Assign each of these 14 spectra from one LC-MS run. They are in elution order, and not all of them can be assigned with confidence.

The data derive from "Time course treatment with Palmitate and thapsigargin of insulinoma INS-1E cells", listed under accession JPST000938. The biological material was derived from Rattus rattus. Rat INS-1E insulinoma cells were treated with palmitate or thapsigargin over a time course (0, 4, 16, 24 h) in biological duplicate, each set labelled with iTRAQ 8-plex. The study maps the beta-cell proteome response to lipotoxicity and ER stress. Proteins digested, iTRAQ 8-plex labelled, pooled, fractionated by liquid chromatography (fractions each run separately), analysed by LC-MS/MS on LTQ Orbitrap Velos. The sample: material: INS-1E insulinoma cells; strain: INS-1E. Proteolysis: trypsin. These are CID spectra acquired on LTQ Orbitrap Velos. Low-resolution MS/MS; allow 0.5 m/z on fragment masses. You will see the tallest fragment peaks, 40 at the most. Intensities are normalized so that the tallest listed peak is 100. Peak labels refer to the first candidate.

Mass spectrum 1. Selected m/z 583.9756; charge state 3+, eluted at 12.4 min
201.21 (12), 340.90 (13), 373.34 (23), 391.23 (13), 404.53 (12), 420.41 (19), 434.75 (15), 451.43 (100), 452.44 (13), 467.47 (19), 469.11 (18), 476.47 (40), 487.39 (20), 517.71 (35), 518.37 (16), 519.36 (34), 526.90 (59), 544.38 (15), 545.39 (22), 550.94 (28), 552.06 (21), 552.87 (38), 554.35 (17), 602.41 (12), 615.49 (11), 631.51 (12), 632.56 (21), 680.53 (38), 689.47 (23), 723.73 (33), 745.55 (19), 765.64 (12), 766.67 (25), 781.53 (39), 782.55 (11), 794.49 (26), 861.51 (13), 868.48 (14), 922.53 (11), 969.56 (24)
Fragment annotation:
| m/z | ion |
|---|---|
| 451.43 | y1 +K(itraq8) |
| 680.53 | y3 +TQ |
| 340.90 | y3++ |
| 781.53 | y4 +T |
| 420.41 | b1 +(itraq8)-D |
| 519.36 | b2 +V |
| 868.48 | b5 +M(ox)DS |
| 434.75 | b5++ |
| 526.90 | b7-H2O++ |
| 391.23 | y4++ or b4++ |
| 476.47 | b6-H2O++ or y6-H2O++ |
| 969.56 | b6 or y6 |
| 452.44 | y1 iso1 |
| 782.55 | y4 iso1 |
Leading candidate: (itraq8)-DVM(ox)DSTTTQK(itraq8)
Chance of being right: 99%

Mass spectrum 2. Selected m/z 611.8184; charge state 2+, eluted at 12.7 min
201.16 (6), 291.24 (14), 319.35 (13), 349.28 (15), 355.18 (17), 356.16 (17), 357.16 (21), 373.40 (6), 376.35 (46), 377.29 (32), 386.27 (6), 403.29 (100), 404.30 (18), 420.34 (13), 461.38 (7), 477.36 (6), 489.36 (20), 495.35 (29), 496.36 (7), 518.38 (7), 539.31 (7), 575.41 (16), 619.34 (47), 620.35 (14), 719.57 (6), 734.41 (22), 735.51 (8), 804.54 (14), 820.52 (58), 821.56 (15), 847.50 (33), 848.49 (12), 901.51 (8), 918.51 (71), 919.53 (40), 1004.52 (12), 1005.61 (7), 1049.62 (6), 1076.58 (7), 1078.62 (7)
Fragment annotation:
| m/z | ion |
|---|---|
| 403.29 | y4 |
| 518.38 | y5 +D |
| 619.34 | y6 +T |
| 734.41 | y7 +D |
| 847.50 | y8 +L |
| 376.35 | b1 +(itraq8)-A |
| 489.36 | b2 +L |
| 820.52 | b5 +DTD |
| 386.27 | y4-NH3 |
| 461.38 | a2 |
| 404.30 | y4 iso1 |
| 620.35 | y6 iso1 |
| 735.51 | y7 iso1 |
| 821.56 | b5 iso1 |
| 848.49 | y8 iso1 |
Leading candidate: (itraq8)-ALDTDGNGR
Chance of being right: 99%

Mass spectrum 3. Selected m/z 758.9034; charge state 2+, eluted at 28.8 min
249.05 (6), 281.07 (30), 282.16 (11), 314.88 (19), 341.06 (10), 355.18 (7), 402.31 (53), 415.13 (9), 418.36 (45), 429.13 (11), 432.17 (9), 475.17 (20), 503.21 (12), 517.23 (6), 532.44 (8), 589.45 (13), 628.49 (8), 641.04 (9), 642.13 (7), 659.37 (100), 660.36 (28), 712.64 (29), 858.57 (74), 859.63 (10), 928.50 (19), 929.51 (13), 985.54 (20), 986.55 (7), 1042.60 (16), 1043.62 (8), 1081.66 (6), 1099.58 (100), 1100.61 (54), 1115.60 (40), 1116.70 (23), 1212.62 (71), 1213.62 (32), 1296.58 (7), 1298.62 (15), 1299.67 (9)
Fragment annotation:
| m/z | ion |
|---|---|
| 402.31 | y3 +VQR |
| 517.23 | y4 +D |
| 659.37 | y6 +AA |
| 928.50 | y9 +PGD |
| 985.54 | y10 +G |
| 1042.60 | y11 +G |
| 1099.58 | y12 +G |
| 418.36 | b1 +(itraq8)-I |
| 532.44 | b3 +GG |
| 589.45 | b4 +G |
| 858.57 | b7 +PGD |
| 1115.60 | b10 +AAD |
| 1081.66 | y12-H2O |
| 660.36 | y6 iso1 |
| 859.63 | b7 iso1 |
| 986.55 | y10 iso1 |
| 1043.62 | y11 iso1 |
| 1100.61 | y12 iso1 |
| 1116.70 | b10 iso1 |
Leading candidate: (itraq8)-IGGGPGDAADVQR
Chance of being right: 99%

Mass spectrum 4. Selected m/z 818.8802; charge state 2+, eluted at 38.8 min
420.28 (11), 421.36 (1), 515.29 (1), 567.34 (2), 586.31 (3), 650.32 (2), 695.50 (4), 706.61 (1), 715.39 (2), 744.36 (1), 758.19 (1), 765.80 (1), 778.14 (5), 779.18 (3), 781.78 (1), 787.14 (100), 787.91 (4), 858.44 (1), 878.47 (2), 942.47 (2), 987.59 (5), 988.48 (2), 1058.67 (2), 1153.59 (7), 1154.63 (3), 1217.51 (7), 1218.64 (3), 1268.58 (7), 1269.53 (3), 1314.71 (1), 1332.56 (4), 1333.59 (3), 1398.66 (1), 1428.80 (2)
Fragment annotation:
| m/z | ion |
|---|---|
| 1217.51 | y9 |
| 420.28 | b1 +(itraq8)-D |
| 567.34 | b2 +F |
| 695.50 | b3 +Q |
| 858.44 | b4 +Y |
| 987.59 | b5 +E |
| 1333.59 | b8 +AM(ox)Q |
| 421.36 | b1 iso1 |
| 988.48 | b5 iso1 |
| 1218.64 | y9 iso1 |
Leading candidate: (itraq8)-DFQYEAM(ox)QER
Chance of being right: 99%

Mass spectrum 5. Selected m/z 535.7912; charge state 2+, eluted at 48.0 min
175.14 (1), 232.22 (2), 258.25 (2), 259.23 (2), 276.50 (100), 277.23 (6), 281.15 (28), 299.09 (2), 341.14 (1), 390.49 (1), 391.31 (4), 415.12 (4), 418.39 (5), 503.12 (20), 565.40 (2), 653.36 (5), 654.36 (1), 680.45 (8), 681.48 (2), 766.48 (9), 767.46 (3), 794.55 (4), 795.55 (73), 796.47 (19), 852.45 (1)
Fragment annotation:
| m/z | ion |
|---|---|
| 175.14 | y1 +R |
| 276.50 | y2 +T |
| 418.39 | y4 +AA |
| 653.36 | b4 |
| 795.55 | b6 +AA |
| 259.23 | y2-NH3 |
| 654.36 | b4 iso1 |
| 796.47 | b6 iso1 |
Leading candidate: (itraq8)-SSSSAATR
Chance of being right: 75%
Also possible: anything else (confidence 25%)

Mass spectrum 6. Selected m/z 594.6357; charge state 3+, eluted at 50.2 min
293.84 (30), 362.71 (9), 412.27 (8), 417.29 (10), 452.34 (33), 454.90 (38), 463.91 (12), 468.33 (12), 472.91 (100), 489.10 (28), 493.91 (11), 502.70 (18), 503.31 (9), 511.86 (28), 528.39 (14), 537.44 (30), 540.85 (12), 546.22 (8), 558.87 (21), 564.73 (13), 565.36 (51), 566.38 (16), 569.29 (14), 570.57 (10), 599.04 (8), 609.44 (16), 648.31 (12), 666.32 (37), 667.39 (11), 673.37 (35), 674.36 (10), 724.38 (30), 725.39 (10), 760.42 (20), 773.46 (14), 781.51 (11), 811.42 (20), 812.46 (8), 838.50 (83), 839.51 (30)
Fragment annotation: none
Leading candidate: unassigned

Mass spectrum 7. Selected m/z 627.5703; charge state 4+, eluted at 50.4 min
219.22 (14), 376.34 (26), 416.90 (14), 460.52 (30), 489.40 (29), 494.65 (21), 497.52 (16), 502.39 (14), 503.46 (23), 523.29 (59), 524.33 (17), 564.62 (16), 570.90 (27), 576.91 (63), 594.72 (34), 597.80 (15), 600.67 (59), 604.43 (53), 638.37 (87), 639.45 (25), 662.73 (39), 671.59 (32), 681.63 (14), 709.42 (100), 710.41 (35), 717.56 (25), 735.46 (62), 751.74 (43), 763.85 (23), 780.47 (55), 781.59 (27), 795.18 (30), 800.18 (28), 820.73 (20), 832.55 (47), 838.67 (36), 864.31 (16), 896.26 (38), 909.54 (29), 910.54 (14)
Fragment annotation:
| m/z | ion |
|---|---|
| 523.29 | y4 |
| 638.37 | y5 +D |
| 709.42 | y6 +A |
| 780.47 | y7 +A |
| 909.54 | y8 +E |
| 671.59 | y9++ +K(itraq8) |
| 751.74 | y10++ +C(cam) |
| 795.18 | y11++ +S |
| 838.67 | y12++ +S |
| 896.26 | y13++ +D |
| 597.80 | y13+++ |
| 376.34 | b1 +(itraq8)-A |
| 489.40 | b2 +L |
| 604.43 | b3 +D |
| 717.56 | b4 +L |
| 832.55 | b5 +D |
| 416.90 | b5++ |
| 460.52 | b6++ +S |
| 800.18 | b9++ +SC(cam)K(itraq8) |
| 524.33 | y4 iso1 |
| 639.45 | y5 iso1 |
| 710.41 | y6 iso1 |
| 781.59 | y7 iso1 |
| 910.54 | y8 iso1 |
Leading candidate: (itraq8)-ALDLDSSC(cam)K(itraq8)EAADGYQR
Chance of being right: 99%

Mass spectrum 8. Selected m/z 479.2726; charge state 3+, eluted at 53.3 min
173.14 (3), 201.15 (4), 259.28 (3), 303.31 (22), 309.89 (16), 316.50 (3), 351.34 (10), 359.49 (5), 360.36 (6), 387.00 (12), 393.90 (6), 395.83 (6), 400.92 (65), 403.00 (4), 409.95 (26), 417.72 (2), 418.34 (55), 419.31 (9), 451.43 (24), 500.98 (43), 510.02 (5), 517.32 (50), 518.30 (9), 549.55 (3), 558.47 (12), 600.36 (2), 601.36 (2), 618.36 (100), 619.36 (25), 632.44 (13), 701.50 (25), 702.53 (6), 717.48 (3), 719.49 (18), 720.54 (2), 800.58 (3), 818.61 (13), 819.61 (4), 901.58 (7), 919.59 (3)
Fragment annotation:
| m/z | ion |
|---|---|
| 303.31 | y2 +QR |
| 517.32 | y4 +VD |
| 618.36 | y5 +T |
| 309.89 | y5++ |
| 717.48 | y6 +V |
| 359.49 | y6++ |
| 403.00 | y7++ +S |
| 632.44 | b3 +(itraq8)-LVD |
| 719.49 | b4 +S |
| 818.61 | b5 +V |
| 409.95 | b5++ |
| 600.36 | y5-H2O |
| 393.90 | y7-H2O++ |
| 701.50 | b4-H2O |
| 800.58 | b5-H2O |
| 400.92 | b5-H2O++ |
| 558.47 | b8-H2O++ |
| 418.34 | b1 or y3 |
| 451.43 | b6-H2O++ or y8-H2O++ |
| 500.98 | b7-H2O++ or y9-H2O++ |
| 518.30 | y4 iso1 |
| 619.36 | y5 iso1 |
| 702.53 | b4-H2O iso1 |
| 720.54 | b4 iso1 |
| 819.61 | b5 iso1 |
Leading candidate: (itraq8)-LVDSVTVDQR
Chance of being right: 99%

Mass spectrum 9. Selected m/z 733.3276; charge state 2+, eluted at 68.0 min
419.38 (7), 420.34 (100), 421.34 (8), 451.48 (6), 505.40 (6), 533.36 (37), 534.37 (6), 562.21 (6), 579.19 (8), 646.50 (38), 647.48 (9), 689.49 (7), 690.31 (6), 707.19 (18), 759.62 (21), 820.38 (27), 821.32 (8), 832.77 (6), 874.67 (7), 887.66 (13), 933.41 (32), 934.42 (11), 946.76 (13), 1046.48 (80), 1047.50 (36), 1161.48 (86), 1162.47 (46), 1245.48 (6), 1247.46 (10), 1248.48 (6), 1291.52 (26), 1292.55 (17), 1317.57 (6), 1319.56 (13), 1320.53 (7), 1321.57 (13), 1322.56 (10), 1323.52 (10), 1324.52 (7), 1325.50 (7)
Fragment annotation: none
Leading candidate: not identified

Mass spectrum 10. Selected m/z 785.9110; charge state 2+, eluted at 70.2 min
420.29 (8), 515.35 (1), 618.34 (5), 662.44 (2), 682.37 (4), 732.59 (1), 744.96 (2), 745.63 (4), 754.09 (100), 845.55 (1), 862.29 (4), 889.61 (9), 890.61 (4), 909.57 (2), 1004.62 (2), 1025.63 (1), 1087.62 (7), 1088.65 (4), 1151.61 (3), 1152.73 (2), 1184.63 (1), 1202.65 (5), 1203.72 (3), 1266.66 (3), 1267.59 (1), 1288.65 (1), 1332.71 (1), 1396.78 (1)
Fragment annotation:
| m/z | ion |
|---|---|
| 515.35 | y4 |
| 889.61 | y7 +NLF |
| 1151.61 | y9 +M(ox)D |
| 420.29 | b1 +(itraq8)-D |
| 682.37 | b3 +M(ox)D |
| 909.57 | b5 +NL |
| 1184.63 | b7 +FQ |
| 1396.78 | b9 +LV |
| 890.61 | y7 iso1 |
| 1152.73 | y9 iso1 |
Leading candidate: (itraq8)-DM(ox)DNLFQLVR
Chance of being right: 90%

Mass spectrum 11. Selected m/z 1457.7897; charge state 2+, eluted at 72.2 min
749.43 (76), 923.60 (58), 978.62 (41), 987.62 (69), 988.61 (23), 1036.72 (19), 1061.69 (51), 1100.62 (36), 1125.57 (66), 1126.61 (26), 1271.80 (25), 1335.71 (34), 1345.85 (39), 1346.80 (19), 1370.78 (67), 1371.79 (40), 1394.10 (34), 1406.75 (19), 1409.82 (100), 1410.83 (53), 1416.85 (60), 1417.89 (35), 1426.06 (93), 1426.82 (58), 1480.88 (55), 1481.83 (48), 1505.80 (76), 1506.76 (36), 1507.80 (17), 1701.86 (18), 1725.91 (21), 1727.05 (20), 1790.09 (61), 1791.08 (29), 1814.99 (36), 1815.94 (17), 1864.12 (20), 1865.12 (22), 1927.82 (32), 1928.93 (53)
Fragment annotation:
| m/z | ion |
|---|---|
| 987.62 | y5 |
| 1100.62 | y6 +L |
| 1409.82 | y9 +PVI |
| 1480.88 | y10 +A |
| 1790.09 | y13 +PLV |
| 749.43 | b4 |
| 978.62 | b6 +TQ |
| 1125.57 | b7 +M(ox) |
| 1335.71 | b9 +PL |
| 1505.80 | b11 +VA |
| 1701.86 | b13 +PV |
| 1814.99 | b14 +I |
| 1406.75 | a10 |
| 988.61 | y5 iso1 |
| 1126.61 | b7 iso1 |
| 1410.83 | y9 iso1 |
| 1481.83 | y10 iso1 |
| 1506.76 | b11 iso1 |
| 1791.08 | y13 iso1 |
| 1815.94 | b14 iso1 |
Leading candidate: (itraq8)-EVTDTQM(ox)PLVAPVILPEM(ox)YK(itraq8)
Chance of being right: 90%

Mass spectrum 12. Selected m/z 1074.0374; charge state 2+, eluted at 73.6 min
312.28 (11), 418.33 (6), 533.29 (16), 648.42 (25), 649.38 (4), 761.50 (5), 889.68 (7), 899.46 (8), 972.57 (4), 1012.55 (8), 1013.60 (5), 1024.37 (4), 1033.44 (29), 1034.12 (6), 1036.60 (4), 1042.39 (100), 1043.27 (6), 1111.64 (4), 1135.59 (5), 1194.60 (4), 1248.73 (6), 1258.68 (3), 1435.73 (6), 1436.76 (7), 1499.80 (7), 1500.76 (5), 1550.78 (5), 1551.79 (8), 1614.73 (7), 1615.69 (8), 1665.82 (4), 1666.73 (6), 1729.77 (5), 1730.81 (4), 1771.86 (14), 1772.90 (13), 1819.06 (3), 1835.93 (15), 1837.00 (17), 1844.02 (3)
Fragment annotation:
| m/z | ion |
|---|---|
| 312.28 | y2 +HR |
| 899.46 | y7 |
| 1012.55 | y8 +L |
| 1111.64 | y9 +V |
| 1258.68 | y10 +M(ox) |
| 1499.80 | y12 +LQ |
| 1614.73 | y13 +D |
| 1729.77 | y14 +D |
| 418.33 | b1 +(itraq8)-I |
| 533.29 | b2 +D |
| 648.42 | b3 +D |
| 761.50 | b4 +L |
| 889.68 | b5 +Q |
| 1036.60 | b6 +M(ox) |
| 1135.59 | b7 +V |
| 1248.73 | b8 +L |
| 1835.93 | b13 |
| 1819.06 | b13-NH3 |
| 649.38 | b3 iso1 |
| 1013.60 | y8 iso1 |
| 1500.76 | y12 iso1 |
| 1615.69 | y13 iso1 |
| 1730.81 | y14 iso1 |
| 1837.00 | b13 iso1 |
Leading candidate: (itraq8)-IDDLQM(ox)VLNQTEDHR
Chance of being right: 99%

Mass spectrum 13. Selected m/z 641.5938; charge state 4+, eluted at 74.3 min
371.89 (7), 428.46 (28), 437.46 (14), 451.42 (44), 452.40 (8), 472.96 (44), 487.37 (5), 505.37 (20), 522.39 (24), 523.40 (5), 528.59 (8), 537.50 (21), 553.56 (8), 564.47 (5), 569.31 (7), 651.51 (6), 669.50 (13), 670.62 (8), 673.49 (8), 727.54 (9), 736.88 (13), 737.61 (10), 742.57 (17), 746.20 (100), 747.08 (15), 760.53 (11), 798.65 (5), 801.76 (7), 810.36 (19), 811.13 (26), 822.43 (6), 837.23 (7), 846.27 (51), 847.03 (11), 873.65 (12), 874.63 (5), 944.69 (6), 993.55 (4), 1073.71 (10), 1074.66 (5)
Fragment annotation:
| m/z | ion |
|---|---|
| 451.42 | y1 +K(itraq8) |
| 522.39 | y2 +A |
| 669.50 | y3 +F |
| 746.20 | y10++ |
| 810.36 | y11++ +E |
| 846.27 | y12++ +A |
| 505.37 | b2 +(itraq8)-SL |
| 673.49 | b4 +PA |
| 760.53 | b5 +S |
| 873.65 | b6 +L |
| 437.46 | b6++ |
| 944.69 | b7 +A |
| 472.96 | b7++ |
| 1073.71 | b8 +E |
| 537.50 | b8++ |
| 651.51 | y3-H2O |
| 487.37 | b2-H2O |
| 742.57 | b5-H2O |
| 452.40 | y1 iso1 |
| 523.40 | y2 iso1 |
| 874.63 | b6 iso1 |
| 1074.66 | b8 iso1 |
Leading candidate: (itraq8)-SLPASLAEPDFVM(ox)TDFAK(itraq8)
Chance of being right: 99%

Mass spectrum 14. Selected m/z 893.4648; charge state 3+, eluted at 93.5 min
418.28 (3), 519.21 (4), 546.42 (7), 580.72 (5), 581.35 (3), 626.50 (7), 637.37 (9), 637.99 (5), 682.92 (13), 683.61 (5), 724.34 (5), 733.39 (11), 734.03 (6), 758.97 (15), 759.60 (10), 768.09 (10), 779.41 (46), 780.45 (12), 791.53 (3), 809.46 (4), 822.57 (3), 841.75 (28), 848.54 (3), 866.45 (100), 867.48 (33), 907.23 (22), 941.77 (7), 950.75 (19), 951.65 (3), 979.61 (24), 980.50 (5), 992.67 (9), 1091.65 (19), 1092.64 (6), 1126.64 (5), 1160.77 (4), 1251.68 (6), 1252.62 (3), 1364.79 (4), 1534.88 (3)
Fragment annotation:
| m/z | ion |
|---|---|
| 519.21 | y4 |
| 779.41 | y6 +PY |
| 866.45 | y7 +S |
| 979.61 | y8 +I |
| 1126.64 | y9 +F |
| 822.57 | b5 |
| 992.67 | b7 +GL |
| 1091.65 | b8 +V |
| 1251.68 | b9 +C(cam) |
| 1364.79 | b10 +I |
| 682.92 | b10++ |
| 907.23 | b14++ |
| 950.75 | b15++ +S |
| 848.54 | y7-H2O |
| 1534.88 | b12-H2O |
| 768.09 | b12-H2O++ |
| 841.75 | b13-H2O++ |
| 941.77 | b15-H2O++ |
| 733.39 | b11++ or b4-H2O |
| 780.45 | y6 iso1 |
| 867.48 | y7 iso1 |
| 980.50 | y8 iso1 |
| 1092.64 | b8 iso1 |
Leading candidate: (itraq8)-LFADAGLVC(cam)ITSFISPYTQDR
Chance of being right: 99%